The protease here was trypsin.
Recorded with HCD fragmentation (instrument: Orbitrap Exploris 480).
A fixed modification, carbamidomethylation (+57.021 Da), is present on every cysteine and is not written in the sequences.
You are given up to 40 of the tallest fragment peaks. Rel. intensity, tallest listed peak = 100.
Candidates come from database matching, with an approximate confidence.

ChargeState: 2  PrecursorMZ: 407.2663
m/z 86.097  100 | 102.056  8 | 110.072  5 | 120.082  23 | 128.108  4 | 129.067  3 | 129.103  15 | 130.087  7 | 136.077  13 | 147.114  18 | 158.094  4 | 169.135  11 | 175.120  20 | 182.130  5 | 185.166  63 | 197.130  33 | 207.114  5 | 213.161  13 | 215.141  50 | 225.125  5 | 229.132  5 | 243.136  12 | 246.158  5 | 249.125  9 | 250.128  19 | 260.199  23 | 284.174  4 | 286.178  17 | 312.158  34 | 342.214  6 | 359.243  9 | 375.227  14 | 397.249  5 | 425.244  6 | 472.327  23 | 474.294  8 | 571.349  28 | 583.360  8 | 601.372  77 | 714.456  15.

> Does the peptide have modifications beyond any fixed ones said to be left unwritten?
None.

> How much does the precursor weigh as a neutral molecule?
812.518 Da; that is (m/z − 1.00728) times 2.

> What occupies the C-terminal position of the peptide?
R, arginine.

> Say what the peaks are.
| m/z | ion |
|---|---|
| 86.10 | immonium L/I |
| 601.37 | y5 |
| 185.17 | a2 |
| 215.14 | internal IE-28 |
| 472.33 | y4 |
| 175.12 | y1 |
| 714.46 | y6 |
| 213.16 | b2 |
| 243.14 | internal IE |
| 359.24 | y3 |
| 583.36 | y5-18 |
| 102.06 | immonium E |
| 342.21 | y3-17 |
| 229.13 | y2-17 |
| 225.13 | internal IE-18 |
| 246.16 | y2 |
| 158.09 | y1-17 |

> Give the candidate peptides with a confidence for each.
1) VIEILAR (prob. 90%)
2) VLELIAR (prob. 5%)
Mass alone cannot separate the I and L versions.

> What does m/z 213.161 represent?
The ion observed at m/z 213.161 is b2. It represents the first 2 residues (VI), charge 1+.

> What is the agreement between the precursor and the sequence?
Referenced to the computed m/z of 407.2633, the error is +7.4 ppm.

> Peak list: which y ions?
y1, y2, y3, y4, y5 and y6.

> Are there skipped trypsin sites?
No.